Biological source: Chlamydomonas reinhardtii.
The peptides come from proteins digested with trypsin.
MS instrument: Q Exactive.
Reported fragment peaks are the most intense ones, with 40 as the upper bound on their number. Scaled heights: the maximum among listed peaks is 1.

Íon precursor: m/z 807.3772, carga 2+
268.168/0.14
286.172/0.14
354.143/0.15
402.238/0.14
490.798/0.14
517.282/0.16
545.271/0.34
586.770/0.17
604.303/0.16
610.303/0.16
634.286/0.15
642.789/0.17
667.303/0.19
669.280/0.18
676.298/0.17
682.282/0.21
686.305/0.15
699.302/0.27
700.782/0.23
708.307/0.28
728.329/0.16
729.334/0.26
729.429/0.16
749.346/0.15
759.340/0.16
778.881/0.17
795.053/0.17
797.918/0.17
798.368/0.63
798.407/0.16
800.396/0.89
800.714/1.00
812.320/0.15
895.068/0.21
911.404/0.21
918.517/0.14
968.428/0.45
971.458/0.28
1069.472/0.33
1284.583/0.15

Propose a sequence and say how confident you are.
VVMNTTGC(cam)FSDQVR, probability 0.99

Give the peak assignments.
402.238 (y3), 517.282 (y4), 545.271 (b5), 604.303 (y5), 642.789 (y11²⁺), 686.305 (b7-NH3), 699.302 (y12-H2O²⁺), 708.307 (y12²⁺), 798.368 (precursor-H2O²⁺), 911.404 (y7), 968.428 (y8), 1069.472 (y9), 1284.583 (y11)

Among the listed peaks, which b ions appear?
b5.

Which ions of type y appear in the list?
y3, y4, y5, y7, y8, y9, y11 and y12.